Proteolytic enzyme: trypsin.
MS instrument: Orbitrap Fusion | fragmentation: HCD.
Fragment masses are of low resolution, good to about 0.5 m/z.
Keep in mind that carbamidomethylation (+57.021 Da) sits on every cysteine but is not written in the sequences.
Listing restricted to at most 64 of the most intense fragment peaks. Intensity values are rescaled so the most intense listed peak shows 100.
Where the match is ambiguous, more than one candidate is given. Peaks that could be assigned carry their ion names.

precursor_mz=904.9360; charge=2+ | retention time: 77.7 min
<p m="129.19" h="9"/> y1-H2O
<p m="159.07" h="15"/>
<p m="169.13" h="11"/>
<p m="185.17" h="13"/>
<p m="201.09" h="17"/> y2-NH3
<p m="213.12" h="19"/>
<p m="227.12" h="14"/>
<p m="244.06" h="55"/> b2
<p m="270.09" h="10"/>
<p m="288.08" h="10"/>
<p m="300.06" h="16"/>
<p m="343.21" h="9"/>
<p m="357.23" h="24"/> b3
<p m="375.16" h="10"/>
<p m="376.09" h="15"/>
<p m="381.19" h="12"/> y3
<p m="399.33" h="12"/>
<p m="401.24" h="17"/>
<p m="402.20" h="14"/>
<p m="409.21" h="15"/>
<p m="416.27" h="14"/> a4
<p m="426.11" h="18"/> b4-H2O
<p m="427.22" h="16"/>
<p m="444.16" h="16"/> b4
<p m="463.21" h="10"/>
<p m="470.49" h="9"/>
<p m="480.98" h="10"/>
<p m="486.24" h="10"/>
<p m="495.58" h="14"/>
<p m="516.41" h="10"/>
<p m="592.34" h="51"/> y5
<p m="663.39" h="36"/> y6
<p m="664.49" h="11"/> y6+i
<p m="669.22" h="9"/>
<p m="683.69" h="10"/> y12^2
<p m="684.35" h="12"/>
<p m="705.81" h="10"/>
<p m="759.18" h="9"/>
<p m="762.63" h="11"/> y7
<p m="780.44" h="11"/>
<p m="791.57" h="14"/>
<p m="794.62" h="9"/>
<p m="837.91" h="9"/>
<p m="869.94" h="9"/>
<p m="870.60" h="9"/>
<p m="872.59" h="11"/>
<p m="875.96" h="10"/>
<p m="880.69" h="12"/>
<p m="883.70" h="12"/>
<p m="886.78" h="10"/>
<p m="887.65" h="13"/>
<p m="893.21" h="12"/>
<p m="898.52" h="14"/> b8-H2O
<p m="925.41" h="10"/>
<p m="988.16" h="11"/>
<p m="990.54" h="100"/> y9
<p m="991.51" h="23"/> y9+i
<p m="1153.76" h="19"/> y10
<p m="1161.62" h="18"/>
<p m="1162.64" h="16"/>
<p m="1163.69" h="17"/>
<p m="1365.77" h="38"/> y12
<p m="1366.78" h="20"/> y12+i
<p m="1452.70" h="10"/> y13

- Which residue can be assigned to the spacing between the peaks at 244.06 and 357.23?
  The distance between the peaks is 113.17, which fits the residue mass of leucine or isoleucine (L/I), 113.08.

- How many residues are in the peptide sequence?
  Residues: 16.

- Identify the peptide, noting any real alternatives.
  WGLSPDYPMVAPNYAK (secure)

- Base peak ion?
  m/z 990.54 is assigned as y9, that is, the last 9 residues (PMVAPNYAK), charge 1+.

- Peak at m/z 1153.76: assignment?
  m/z 1153.76 = y10; the last 10 residues (YPMVAPNYAK), charge 1+.